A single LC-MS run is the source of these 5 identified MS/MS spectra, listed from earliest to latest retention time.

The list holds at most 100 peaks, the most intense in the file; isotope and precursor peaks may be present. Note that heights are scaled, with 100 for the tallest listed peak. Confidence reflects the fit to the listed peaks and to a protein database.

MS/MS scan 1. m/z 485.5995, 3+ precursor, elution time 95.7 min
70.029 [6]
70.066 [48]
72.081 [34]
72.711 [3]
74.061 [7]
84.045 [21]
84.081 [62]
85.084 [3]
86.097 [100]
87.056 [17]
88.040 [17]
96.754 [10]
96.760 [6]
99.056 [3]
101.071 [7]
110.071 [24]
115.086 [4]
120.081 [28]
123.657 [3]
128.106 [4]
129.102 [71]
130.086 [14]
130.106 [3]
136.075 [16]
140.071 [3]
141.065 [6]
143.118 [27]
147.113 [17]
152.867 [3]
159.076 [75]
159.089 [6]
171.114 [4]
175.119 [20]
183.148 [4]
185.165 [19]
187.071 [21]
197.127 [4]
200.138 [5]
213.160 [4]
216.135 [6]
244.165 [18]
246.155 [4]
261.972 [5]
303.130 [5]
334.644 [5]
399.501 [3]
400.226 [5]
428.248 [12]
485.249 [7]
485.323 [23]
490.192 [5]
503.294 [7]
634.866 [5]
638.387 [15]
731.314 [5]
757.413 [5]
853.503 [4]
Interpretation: DASTNISKPLPSPK
How sure: very likely
Alternative assignments: nothing close
Monoisotopic mass: 1453.7777 Da; Cleavages seen: 6 of 13; Protein: Dynactin subunit 1 (TRIADDRAFT_61755, B3SBW0); Measured neutral mass: 1453.777 Da
Peak annotations: 147.113 -> y1+ +K, 74.061 -> y1++, 244.165 -> y2+ +P, 428.248 -> y4+ +PS, 638.387 -> y6+ +PL, 853.503 -> y8+ +SK, 634.866 -> y12++, 187.071 -> b2+ +DA, 129.102 -> y1-H2O+, 130.086 -> y1-NH3+, 88.040 -> a1+, 159.076 -> a2+, 216.135 -> internal SK, 303.130 -> internal STN, 70.066 -> immonium P, 84.081 -> immonium K-NH3, 86.097 -> immonium L/I, 87.056 -> immonium N, 85.084 -> immonium K-NH3 isotope, 130.106 -> y1-H2O+ isotope

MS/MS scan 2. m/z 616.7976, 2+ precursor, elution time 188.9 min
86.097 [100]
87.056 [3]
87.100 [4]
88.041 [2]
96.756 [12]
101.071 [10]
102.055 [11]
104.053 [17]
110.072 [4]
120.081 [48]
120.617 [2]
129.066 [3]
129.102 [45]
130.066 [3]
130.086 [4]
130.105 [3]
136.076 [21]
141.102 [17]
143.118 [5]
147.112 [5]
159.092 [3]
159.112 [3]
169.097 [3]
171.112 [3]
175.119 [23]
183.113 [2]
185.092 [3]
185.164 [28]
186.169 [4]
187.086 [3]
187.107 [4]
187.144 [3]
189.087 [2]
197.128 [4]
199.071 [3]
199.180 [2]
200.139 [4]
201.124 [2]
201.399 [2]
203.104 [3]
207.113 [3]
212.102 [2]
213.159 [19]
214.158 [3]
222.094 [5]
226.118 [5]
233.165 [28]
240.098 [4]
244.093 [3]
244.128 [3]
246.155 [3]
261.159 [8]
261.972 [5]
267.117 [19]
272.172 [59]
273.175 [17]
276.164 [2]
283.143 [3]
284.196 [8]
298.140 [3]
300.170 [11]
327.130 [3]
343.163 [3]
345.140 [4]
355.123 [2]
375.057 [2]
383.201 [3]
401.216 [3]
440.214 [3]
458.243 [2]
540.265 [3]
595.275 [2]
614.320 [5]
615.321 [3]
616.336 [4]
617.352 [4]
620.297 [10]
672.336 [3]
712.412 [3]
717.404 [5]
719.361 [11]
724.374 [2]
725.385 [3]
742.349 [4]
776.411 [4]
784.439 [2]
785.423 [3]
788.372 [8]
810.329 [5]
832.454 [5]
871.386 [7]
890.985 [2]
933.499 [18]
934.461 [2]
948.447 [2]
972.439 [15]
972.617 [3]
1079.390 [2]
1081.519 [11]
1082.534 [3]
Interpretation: FITEFYGEAR
How sure: very likely
Alternative assignments: nothing close
Monoisotopic mass: 1231.5873 Da; Cleavages seen: 6 of 9; Protein: Glycerol-3-phosphate dehydrogenase [NAD(+)] (TRIADDRAFT_38307, B3S8R2); Measured neutral mass: 1231.581 Da
Peak annotations: 175.119 -> y1+ +R, 246.155 -> y2+ +A, 595.275 -> y5+ +YGE, 742.349 -> y6+ +F, 871.386 -> y7+ +E, 972.439 -> y8+ +T, 261.159 -> b2+ +FI, 233.165 -> a2+, 86.097 -> immonium L/I, 102.055 -> immonium E, 120.081 -> immonium F, 136.076 -> immonium Y, 87.100 -> immonium L/I isotope

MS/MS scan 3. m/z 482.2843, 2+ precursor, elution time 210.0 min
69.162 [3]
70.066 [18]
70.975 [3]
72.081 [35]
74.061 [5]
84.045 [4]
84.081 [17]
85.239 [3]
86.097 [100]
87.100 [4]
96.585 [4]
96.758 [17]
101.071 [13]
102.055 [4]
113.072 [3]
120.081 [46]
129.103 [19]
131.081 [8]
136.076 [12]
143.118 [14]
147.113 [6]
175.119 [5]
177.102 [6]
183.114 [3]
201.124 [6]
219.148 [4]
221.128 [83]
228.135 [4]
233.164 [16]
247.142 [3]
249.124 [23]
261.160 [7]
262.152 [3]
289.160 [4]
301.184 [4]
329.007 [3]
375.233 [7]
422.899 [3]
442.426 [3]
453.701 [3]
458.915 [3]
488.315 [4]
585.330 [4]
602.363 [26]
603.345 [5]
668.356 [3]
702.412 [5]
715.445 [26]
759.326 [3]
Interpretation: TFINLISR
How sure: near certain
Alternative assignments: nothing close
Monoisotopic mass: 962.5549 Da; Cleavages seen: 6 of 7; Protein: V-type proton ATPase subunit H (TRIADDRAFT_36227, B3S152); Measured neutral mass: 962.554 Da
Peak annotations: 175.119 -> y1+ +R, 262.152 -> y2+ +S, 375.233 -> y3+ +I, 488.315 -> y4+ +L, 602.363 -> y5+ +N, 715.445 -> y6+ +I, 249.124 -> b2+ +TF, 702.412 -> b6+, 585.330 -> y5-NH3+, 74.061 -> a1+, 221.128 -> a2+, 183.114 -> internal IS-H2O, 201.124 -> internal IS, 228.135 -> internal IN, 233.164 -> internal FI-CO, 261.160 -> internal FI, 86.097 -> immonium L/I, 120.081 -> immonium F, 87.100 -> immonium L/I isotope

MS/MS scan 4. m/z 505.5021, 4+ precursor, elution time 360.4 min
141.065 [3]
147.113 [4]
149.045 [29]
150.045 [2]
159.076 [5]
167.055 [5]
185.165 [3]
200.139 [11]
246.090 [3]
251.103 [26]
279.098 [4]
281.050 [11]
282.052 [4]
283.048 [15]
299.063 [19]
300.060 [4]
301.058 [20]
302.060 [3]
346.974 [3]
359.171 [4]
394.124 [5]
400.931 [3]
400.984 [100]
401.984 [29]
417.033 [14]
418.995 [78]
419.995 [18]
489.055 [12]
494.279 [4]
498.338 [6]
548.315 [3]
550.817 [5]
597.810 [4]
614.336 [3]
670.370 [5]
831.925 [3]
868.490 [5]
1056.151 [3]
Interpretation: DYDASQLMNIVLHKEDK
How sure: very likely
Alternative assignments: nothing close
Monoisotopic mass: 2017.9779 Da; Cleavages seen: 6 of 16; Measured neutral mass: 2017.979 Da
Peak annotations: 147.113 -> y1+ +K, 868.490 -> y7+, 548.315 -> y9++ +NI, 670.370 -> y11++ +LM, 279.098 -> b2+ +DY, 394.124 -> b3+ +D, 251.103 -> a2+

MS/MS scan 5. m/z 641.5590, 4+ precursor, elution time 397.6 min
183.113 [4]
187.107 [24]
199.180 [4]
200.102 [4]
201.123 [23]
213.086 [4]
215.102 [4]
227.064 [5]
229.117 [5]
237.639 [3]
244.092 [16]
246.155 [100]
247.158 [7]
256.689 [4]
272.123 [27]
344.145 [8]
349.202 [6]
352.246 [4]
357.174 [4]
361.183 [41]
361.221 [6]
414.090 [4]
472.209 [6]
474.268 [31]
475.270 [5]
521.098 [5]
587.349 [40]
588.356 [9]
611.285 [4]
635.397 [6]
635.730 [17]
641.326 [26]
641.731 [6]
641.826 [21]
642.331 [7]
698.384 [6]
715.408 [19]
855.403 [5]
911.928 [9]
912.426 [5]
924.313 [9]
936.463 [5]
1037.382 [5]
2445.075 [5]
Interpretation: GVDLDQLC[Carbamidomethyl]EM[Oxidation]SREDLAQLLDAR
How sure: very likely
Alternative assignments: nothing close
Monoisotopic mass: 2562.2054 Da; Cleavages seen: 7 of 21; Protein: 40S ribosomal protein S15 (TRIADDRAFT_35692, B3RSP2); Measured neutral mass: 2562.207 Da
Peak annotations: 246.155 -> y2+ +AR, 361.183 -> y3+ +D, 474.268 -> y4+ +L, 237.639 -> y4++, 587.349 -> y5+ +L, 715.408 -> y6+ +Q, 911.928 -> y15++, 272.123 -> b3+ +GVD, 698.384 -> y6-NH3+, 349.202 -> y6-H2O++, 187.107 -> internal VD-CO, 200.102 -> internal AQ, 201.123 -> internal DL-CO, 215.102 -> internal VD, 229.117 -> internal DL, 244.092 -> internal DQ, 344.145 -> internal DLD, 357.174 -> internal LDQ, 247.158 -> y2+ isotope, 475.270 -> y4+ isotope, 588.356 -> y5+ isotope, 912.426 -> y15++ isotope

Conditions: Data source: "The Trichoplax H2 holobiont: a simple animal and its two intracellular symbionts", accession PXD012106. The specimen is from Trichoplax sp. H2. Recorded for this sample: material: whole animals. The proteins had been digested by trypsin. Instrument: Q Exactive, HCD.